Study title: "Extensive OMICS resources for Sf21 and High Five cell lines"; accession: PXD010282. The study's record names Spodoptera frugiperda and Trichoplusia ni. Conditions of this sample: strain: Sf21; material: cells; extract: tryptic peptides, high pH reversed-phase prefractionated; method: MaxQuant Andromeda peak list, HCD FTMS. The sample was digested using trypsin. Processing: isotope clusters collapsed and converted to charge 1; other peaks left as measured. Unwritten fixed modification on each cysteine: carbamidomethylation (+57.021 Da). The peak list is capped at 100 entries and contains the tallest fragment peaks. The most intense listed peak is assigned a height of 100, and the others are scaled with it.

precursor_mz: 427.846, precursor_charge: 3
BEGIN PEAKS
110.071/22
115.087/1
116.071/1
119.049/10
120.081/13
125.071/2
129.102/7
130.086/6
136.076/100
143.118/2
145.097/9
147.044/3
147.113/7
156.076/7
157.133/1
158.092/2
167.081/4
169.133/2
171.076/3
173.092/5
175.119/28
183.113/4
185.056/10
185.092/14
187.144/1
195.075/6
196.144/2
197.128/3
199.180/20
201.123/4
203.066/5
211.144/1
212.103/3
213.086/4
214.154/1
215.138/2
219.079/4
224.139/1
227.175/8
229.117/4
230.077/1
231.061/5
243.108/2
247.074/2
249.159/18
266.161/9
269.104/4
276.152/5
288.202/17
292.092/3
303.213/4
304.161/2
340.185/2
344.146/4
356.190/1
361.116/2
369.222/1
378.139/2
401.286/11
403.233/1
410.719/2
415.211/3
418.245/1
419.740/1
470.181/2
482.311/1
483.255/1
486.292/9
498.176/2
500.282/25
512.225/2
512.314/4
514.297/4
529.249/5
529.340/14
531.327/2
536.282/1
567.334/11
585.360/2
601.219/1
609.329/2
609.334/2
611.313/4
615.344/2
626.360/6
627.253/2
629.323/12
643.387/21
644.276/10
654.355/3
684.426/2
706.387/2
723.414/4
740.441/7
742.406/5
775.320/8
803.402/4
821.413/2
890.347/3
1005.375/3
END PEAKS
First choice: YLDDMDNMHK (near certain, 99%)
Molecular formula: C53H80N14O19S2; Share of listed intensity explained: 34%; Bond coverage: 7 of 9; Measured neutral mass: 1280.516 Da; Order not shown by the fragments: Y1-L2, M8-H9
Matched peaks: 136.08 is immonium Y, 110.07 is immonium H, 249.16 is a2, 644.28 is y5, 266.16 is y2-H2O, 775.32 is y6, 147.11 is y1, 129.10 is y1-H2O, 130.09 is y1-NH3, 529.25 is y4, 344.15 is internal LDD, 1005.38 is y8, 890.35 is y7, 415.21 is y3, 627.25 is y5-NH3, 361.12 is internal MDN, 512.23 is y4-NH3, 498.18 is internal DNMH